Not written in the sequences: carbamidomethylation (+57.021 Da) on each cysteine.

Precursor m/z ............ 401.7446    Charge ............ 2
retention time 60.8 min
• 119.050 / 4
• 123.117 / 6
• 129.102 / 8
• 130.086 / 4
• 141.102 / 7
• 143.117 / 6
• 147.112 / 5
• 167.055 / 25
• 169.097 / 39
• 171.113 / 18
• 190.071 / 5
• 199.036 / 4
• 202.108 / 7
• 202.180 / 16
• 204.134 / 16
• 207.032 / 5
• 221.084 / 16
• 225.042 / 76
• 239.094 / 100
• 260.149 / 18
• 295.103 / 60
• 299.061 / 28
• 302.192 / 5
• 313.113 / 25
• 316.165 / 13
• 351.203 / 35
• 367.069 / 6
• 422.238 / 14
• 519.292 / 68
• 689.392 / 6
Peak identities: 519.292 (y5) | 351.203 (y3) | 171.113 (b2) | 260.149 (y5++) | 204.134 (y2) | 422.238 (y4) | 316.165 (internal PAF) | 129.102 (y1-H2O) | 689.392 (y7) | 143.117 (a2) | 147.112 (y1) | 130.086 (y1-NH3)
Putative peptide: IGIPAFGK, high, 99%
Modifications: none | Elemental formula: C39H63N9O9 | Share of listed intensity explained: 33% | Bond coverage: 7 of 7 | Residues whose order the peaks leave open: none

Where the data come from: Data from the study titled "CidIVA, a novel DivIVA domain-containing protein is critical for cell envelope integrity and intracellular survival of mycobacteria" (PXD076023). Sample details: organism: Mycobacterium smegmatis; material: cell lysate immunoprecipitate; treatment: anti-FLAG pull-down; time: 12 h growth. Proteins were proteolysed with trypsin. Instrument: orbitrap, HCD.